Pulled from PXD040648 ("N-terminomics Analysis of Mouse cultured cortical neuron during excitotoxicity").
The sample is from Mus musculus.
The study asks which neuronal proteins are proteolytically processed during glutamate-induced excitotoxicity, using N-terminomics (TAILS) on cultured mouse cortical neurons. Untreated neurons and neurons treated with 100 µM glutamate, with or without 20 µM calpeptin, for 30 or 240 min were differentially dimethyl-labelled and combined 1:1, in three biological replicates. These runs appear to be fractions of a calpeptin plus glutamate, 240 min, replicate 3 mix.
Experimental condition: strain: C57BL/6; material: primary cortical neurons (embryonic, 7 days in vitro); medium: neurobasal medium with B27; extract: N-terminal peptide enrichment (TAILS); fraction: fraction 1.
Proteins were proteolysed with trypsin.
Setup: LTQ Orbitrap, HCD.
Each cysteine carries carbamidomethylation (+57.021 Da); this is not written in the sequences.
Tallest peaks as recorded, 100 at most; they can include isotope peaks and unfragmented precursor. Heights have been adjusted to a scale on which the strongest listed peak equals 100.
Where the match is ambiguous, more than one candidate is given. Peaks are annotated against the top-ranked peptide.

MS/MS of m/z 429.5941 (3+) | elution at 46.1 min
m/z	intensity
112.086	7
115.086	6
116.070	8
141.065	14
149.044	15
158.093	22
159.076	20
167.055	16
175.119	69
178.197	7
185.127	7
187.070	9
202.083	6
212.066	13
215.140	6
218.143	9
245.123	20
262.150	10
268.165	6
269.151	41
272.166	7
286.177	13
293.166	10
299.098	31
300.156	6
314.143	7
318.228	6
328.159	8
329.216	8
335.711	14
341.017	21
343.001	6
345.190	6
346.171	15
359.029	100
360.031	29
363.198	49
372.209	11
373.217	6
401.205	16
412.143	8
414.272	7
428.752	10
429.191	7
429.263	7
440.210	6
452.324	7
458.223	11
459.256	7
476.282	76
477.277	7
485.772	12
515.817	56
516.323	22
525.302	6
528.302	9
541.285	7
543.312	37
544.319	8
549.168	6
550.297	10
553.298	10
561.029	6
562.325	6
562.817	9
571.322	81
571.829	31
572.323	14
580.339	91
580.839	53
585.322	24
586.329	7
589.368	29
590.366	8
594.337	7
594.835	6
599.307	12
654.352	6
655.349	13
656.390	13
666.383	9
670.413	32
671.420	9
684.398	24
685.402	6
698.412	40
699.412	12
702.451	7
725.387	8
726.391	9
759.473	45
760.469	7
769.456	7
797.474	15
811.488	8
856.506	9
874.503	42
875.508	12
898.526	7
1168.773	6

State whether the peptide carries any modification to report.
Yes, modified as follows: dimethylation on the N-terminus and dimethylation on K3.

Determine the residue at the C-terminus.
That is arginine (R).

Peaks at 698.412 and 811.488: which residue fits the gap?
Subtraction gives 113.076, which matches the residue mass of leucine or isoleucine (L/I) (113.084).

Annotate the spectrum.
175.119 y_1; 262.150 y_2; 363.198 y_3; 476.282 y_4; 589.368 y_5; 702.451 y_6; 759.473 y_7; 874.503 y_8; 515.817 y_9++; 580.339 y_10++; 528.302 b_4; 585.322 b_5; 293.166 b_5++; 698.412 b_6; 811.488 b_7; 158.093 y_1-NH3; 245.123 y_2-NH3; 345.190 y_3-H2O; 346.171 y_3-NH3; 459.256 y_4-NH3; 670.413 a_6; 215.140 internal LT; 268.165 internal EK(+28.03)-H2O; 286.177 internal EK(+28.03); 401.205 internal EK(+28.03)D; 458.223 internal EK(+28.03)DG; 112.086 R-NH3 immonium; 516.323 y_9++ M+1; 580.839 y_10++ M+1; 586.329 b_5 M+1; 590.366 y_5 M+1; 671.420 a_6 M+1; 699.412 b_6 M+1; 875.508 y_8 M+1

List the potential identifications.
(+28.03)-VEK(+28.03)DGLILTSR
Match probability: 90%

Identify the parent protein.
Parkinson disease protein 7 homolog (Park7, Q99LX0), residues 146 to 156.

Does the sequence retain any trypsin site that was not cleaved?
Count: 0.

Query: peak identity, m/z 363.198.
mz=363.198; ion=y_3; description=the last 3 residues (TSR), charge 1+

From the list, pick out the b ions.
b4, b5, b6 and b7.